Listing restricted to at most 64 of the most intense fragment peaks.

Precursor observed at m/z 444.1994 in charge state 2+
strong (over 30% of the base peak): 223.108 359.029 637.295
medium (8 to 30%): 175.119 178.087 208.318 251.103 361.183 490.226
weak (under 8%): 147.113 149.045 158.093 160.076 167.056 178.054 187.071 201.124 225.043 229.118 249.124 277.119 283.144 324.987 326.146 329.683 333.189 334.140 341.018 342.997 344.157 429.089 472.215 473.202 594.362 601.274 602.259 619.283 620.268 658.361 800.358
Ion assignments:
175.119: y1 +R
361.183: y3 +GE
490.226: y4 +E
637.295: y5 +F
800.358: y6 +Y
251.103: b2 +SY
158.093: y1-NH3
344.157: y3-NH3
472.215: y4-H2O
473.202: y4-NH3
619.283: y5-H2O
620.268: y5-NH3
223.108: a2
187.071: EG internal
249.124: FE-CO internal
277.119: FE internal
334.140: FEG internal
Candidates:
1. SYFEGER, probability 99%
Modified residues: none
Molecular formula: C39H54N10O14
Calculated monoisotopic mass: 886.3821 Da
Precursor error: +2.4 ppm
Intensity explained: 72%
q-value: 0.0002
Order not fixed by the main ion series: G5-E6

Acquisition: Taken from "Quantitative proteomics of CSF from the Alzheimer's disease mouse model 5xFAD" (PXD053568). Taxon: Mus musculus. Protease used: trypsin. These are HCD spectra acquired on Q Exactive HF.